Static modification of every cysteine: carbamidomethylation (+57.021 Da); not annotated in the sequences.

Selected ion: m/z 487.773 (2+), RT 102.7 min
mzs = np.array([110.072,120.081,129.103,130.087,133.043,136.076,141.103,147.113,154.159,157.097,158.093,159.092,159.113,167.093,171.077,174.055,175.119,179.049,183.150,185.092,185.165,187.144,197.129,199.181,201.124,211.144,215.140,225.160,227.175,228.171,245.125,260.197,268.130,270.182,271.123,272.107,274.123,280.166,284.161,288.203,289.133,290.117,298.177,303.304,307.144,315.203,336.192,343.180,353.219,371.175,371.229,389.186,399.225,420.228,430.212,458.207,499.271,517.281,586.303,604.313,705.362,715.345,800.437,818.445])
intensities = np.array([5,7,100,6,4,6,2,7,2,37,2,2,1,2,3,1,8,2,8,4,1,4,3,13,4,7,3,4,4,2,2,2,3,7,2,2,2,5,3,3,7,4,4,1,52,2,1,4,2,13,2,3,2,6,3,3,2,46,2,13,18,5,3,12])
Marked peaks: y1 147.113, y2 307.144, y3 420.228, y4 517.281, y5 604.313, y6 705.362, y7 818.445, b1 157.097, b2 270.182, b3 371.229, y1-17 130.087, y2-18 289.133, y2-17 290.117, y4-18 499.271, y5-18 586.303, y7-18 800.437, b3-18 353.219, a1 129.103, PL-28 internal 183.150, SP internal 185.092, LT-28 internal 187.144, LT-18 internal 197.129, PL internal 211.144, LT internal 215.140, LC internal 274.123, SPL-18 internal 280.166, SPL internal 298.177, PLC internal 371.175, LTSP internal 399.225, SPLC internal 458.207, imm. C(cam) 133.043
Candidate peptides:
1. [Carbamyl]-ILTSPLCK | probable
Calculated monoisotopic mass: 973.5267 Da
Explained intensity: 78%
Bonds covered: 7 of 7
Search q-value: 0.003
Protein match: Uteroglobin (Scgb1a1, Q06318)
Position in protein: 84-91
Species: Mus musculus

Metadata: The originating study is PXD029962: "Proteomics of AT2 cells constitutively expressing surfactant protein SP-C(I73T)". The sample was obtained from Mus musculus. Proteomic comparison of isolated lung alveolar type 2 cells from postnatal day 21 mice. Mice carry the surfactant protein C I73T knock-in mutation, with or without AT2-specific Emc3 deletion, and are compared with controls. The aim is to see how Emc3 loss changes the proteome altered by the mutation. Experimental condition: strain: C57BL/6J; material: isolated lung alveolar type 2 cells; genotype: Sftpc I73T knock-in (I73T/CreERT). Digested with trypsin. Instrument and fragmentation method: Q Exactive HF, HCD.